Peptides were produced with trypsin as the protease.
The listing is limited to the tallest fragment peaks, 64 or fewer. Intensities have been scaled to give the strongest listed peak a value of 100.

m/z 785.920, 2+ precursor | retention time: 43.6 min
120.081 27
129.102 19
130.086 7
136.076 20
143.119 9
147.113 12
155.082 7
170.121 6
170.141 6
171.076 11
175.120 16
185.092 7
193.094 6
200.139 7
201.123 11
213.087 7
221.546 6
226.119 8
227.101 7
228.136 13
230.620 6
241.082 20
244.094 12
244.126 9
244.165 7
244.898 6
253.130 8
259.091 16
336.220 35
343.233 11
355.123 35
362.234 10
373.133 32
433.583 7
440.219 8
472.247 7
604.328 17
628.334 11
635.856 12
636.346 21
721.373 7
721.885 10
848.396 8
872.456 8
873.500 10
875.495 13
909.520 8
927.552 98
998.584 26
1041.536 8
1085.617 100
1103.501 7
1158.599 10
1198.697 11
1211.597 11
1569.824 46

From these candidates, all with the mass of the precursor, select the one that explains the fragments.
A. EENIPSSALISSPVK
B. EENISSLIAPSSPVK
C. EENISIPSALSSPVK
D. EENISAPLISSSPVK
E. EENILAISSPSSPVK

Chosen: D (EENISAPLISSSPVK).

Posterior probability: 99%
Annotation:
129.102	y1-H2O
130.086	y1-NH3
147.113	y1
185.092	internal SP
200.139	internal NI-CO
201.123	internal IS
228.136	internal NI
241.082	b2-H2O
244.094	internal EN
259.091	b2
343.233	y3
355.123	b3-H2O
373.133	b3
604.328	y6
927.552	y9
998.584	y10
1085.617	y11
1198.697	y12